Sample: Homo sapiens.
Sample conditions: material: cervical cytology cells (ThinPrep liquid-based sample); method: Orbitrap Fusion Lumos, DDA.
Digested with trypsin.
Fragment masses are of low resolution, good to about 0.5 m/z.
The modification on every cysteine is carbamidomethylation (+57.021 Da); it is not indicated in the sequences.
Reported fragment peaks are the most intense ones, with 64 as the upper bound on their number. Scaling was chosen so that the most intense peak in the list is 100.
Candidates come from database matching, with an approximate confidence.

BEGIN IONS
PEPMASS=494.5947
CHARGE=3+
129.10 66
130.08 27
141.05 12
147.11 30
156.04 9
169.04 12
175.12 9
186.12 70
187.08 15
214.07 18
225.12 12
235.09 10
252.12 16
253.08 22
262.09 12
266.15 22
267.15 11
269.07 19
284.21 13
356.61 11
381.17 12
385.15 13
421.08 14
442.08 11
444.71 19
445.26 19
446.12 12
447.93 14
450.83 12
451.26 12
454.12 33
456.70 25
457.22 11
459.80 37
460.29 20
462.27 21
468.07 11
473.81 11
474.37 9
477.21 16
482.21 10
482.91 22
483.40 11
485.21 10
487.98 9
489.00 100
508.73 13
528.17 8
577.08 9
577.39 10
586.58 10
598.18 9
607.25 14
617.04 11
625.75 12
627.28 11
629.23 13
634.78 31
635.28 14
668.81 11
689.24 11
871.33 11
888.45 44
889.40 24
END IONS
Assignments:
mz,ion
147.11,y1+ +K
262.09,y2+ +D
888.45,y8+
444.71,y8++
508.73,y9++ +K
634.78,y11++ +DH
214.07,b2+ +NV
129.10,y1-H2O+
186.12,a2+
889.40,y8+ 13C
Shortlist:
  NVDHKPSNTKVDK, 99%
Modifications: none; Theoretical neutral mass: 1480.7634 Da; Precursor error: -0.8 ppm; Cleavages seen: 5 of 12; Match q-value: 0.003; Neutral mass: 1480.762 Da; Specificity: one end was not made by the enzyme; Residues the ladder does not order: N1-V2, D3-H4, P6-V11